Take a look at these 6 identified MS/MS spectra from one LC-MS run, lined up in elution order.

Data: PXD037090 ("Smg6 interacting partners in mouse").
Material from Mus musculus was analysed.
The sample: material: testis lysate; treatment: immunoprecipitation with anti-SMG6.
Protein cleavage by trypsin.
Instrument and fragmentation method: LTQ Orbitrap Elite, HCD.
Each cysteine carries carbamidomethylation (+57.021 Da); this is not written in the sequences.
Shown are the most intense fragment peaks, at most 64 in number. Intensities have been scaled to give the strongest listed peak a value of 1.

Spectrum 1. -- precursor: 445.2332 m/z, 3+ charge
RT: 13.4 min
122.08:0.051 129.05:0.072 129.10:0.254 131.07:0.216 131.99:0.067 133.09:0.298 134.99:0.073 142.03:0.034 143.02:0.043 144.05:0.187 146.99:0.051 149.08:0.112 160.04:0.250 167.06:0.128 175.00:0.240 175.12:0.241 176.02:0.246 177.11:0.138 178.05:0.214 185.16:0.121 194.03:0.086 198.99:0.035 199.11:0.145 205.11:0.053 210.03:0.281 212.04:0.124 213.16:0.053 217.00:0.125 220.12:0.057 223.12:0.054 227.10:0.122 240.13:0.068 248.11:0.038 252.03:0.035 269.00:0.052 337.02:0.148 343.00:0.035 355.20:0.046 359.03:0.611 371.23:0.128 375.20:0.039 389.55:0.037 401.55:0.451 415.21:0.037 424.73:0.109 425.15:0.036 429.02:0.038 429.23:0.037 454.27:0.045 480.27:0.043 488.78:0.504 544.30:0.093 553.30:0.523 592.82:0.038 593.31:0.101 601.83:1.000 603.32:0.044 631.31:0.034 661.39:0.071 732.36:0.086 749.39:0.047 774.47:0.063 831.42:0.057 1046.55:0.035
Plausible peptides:
1) MPEKVTWMRR, 99%
Modified residues: none
Protein's organism: Mus musculus
Residues the ladder does not order: T6-R9
Peak assignments: 601.83 [y9²⁺], 553.30 [y8²⁺], 488.78 [y7²⁺], 401.55 [y9³⁺], 175.12 [y1], 424.73 [y6²⁺], 593.31 [y9-NH3²⁺], 544.30 [y8-H2O²⁺], 732.36 [y5-NH3], 831.42 [y6-NH3], 223.12 [y3-NH3²⁺], 749.39 [y5], 355.20 [internal PEK], 454.27 [internal PEKV], 480.27 [y7-NH3²⁺], 375.20 [y5²⁺], 592.82 [y9-H2O²⁺], 631.31 [y4-NH3]

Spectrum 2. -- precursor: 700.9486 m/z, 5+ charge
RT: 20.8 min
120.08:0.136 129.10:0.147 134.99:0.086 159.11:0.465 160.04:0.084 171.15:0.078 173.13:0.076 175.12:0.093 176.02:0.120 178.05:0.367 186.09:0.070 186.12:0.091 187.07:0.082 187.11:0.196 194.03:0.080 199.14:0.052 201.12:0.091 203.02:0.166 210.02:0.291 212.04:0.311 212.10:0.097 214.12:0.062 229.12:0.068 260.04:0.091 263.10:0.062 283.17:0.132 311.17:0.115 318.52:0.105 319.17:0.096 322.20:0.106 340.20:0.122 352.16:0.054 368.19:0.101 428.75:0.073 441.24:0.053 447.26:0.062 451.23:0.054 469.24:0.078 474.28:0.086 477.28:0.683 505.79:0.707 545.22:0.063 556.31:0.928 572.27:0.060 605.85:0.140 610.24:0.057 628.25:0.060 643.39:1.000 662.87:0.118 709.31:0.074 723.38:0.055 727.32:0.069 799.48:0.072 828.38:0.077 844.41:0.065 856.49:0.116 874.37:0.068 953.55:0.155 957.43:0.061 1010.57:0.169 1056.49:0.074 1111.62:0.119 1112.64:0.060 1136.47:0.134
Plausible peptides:
1) SVGDGETVEFDVVEGEKGAEAANVTGPGGVPVKGSR, 90%
Modified residues: none
Protein's organism: Mus musculus
Residues the ladder does not order: S1-V2, G3-E6, T7-E9, F10-D11, V12-A22, G29-V30, P31-V32, G34-S35
Peak assignments: 643.39 [y6], 556.31 [y12²⁺], 505.79 [y11²⁺], 477.28 [y10²⁺], 159.11 [a2], 187.11 [b2], 1010.57 [y11], 953.55 [y10], 605.85 [y13²⁺], 120.08 [imm F], 1136.47 [b11], 1111.62 [y12], 662.87 [y14²⁺], 856.49 [y9], 311.17 [internal PGGV], 322.20 [y6²⁺], 318.52 [y10³⁺], 212.10 [internal GPG], 319.17 [y3], 175.12 [y1], 186.12 [internal KG], 201.12 [internal TV], 187.07 [internal GE], 171.15 [internal VV-CO], 173.13 [internal TV-CO], 428.75 [y9²⁺], 799.48 [y8], 186.09 [internal AN], 727.32 [b8-H2O], 229.12 [internal VE], 874.37 [b9], 545.22 [b6], 214.12 [internal NV], 447.26 [y4], 263.10 [internal FD], 628.25 [b7-H2O], 199.14 [internal VV]

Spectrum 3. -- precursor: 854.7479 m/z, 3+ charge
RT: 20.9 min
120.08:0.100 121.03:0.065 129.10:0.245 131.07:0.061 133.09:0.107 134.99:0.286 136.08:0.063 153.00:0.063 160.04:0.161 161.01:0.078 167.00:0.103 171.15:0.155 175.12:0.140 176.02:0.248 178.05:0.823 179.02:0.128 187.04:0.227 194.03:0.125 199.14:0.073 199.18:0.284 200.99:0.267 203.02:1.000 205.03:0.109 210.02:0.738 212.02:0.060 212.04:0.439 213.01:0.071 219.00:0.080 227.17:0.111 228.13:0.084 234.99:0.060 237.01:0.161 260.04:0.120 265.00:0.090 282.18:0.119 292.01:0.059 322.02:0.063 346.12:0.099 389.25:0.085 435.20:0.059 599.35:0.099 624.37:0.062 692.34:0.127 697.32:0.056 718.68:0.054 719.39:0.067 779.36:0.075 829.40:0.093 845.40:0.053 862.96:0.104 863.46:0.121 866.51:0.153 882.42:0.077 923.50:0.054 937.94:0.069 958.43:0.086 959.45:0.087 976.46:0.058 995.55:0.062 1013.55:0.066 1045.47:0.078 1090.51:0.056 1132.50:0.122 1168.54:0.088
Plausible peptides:
1) LITEDVQGKNCLTNFHGMDLTR, 90%
Modified residues: only the fixed ones
Residues the ladder does not order: T3-Q7, G8-T13, G17-D19, L20-T21
Peak assignments: 199.18 [a2], 175.12 [y1], 692.34 [y6], 227.17 [b2], 120.08 [imm F], 829.40 [y7], 1168.54 [y20²⁺], 959.45 [y8-NH3], 389.25 [y3], 882.42 [y15²⁺], 937.94 [y16-NH3²⁺], 976.46 [y8], 1090.51 [y9]

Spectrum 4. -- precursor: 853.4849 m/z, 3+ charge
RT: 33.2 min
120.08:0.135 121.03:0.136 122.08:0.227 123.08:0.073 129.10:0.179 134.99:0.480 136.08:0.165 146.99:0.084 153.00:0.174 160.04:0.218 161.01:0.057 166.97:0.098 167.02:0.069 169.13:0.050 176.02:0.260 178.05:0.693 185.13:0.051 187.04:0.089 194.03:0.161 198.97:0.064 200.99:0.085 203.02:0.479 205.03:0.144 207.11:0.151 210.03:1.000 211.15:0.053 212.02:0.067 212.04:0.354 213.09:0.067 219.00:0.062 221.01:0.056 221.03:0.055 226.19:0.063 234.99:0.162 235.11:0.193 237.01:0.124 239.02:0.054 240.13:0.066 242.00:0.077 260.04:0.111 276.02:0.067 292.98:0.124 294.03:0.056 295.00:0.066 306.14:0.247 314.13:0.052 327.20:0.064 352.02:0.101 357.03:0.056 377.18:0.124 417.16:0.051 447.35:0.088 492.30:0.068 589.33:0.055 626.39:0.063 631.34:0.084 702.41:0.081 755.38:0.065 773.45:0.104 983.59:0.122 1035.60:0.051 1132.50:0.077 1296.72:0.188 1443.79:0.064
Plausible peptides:
1) AYAALAALEKLFPDTPLALEANKK, 90%
Modified residues: none
Protein's organism: Mus musculus
Residues the ladder does not order: A1-Y2, L5-L11, P13-T15, P16-L17, E20-K24
Peak assignments: 306.14 [b3], 235.11 [b2], 1296.72 [y12], 129.10 [y1-H2O], 136.08 [imm Y], 207.11 [a2], 120.08 [imm F], 377.18 [b4], 983.59 [y9], 773.45 [y7], 702.41 [y6], 492.30 [y9²⁺], 1443.79 [y13], 589.33 [y5]

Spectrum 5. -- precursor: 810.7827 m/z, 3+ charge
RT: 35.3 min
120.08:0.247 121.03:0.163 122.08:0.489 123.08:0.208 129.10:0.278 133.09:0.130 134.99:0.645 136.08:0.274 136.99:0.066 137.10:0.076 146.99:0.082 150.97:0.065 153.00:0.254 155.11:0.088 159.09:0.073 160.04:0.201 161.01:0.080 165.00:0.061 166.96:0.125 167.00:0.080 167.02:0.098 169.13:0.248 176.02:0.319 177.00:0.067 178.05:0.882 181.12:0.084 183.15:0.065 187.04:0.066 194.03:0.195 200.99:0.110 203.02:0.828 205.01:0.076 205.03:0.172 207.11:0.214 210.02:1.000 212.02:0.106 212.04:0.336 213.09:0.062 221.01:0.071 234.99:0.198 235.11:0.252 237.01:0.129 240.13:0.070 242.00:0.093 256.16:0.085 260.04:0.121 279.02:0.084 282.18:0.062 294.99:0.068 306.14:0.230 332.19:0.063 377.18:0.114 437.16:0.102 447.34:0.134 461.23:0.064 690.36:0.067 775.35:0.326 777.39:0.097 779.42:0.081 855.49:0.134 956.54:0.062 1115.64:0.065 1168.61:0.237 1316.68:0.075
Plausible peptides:
1) AYAALAALEKLFPDTPLALEANK, 90%
Modified residues: none
Protein's organism: Mus musculus
Residues the ladder does not order: A1-Y2, L5-L11, P13-D14, P16-L19, A21-K23
Peak assignments: 129.10 [y1-H2O], 136.08 [imm Y], 235.11 [b2], 120.08 [imm F], 1168.61 [y11], 306.14 [b3], 207.11 [a2], 855.49 [y8], 377.18 [b4], 779.42 [b15-H2O²⁺], 1115.64 [b11], 461.23 [y4], 332.19 [y3], 956.54 [y9]

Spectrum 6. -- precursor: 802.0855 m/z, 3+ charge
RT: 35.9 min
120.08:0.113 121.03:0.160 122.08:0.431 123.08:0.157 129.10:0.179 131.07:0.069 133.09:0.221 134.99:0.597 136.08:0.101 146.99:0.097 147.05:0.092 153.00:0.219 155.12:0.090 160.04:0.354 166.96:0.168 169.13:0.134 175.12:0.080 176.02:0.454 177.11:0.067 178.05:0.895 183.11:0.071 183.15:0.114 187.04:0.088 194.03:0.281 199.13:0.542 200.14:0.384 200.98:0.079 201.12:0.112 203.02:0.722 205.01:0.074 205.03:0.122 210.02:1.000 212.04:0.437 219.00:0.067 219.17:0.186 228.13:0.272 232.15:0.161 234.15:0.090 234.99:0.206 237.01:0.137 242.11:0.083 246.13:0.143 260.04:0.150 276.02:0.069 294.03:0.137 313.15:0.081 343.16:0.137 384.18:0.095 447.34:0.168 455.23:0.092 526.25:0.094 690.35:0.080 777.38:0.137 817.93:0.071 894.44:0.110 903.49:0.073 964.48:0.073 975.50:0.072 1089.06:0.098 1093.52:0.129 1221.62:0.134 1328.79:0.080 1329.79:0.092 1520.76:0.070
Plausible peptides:
1) NLDLDSIIAEVKAQYEEIANR, 90%
Modified residues: none
Protein's organism: Homo sapiens
Residues the ladder does not order: N1-L2, L4-I8, A9-V11, A13-Q14, Y15-N20
Peak assignments: 200.14 [a2], 228.13 [b2], 343.16 [b3], 1221.62 [y10], 1093.52 [y9], 894.44 [y7], 136.08 [imm Y], 1089.06 [y19²⁺], 175.12 [y1], 1520.76 [y13]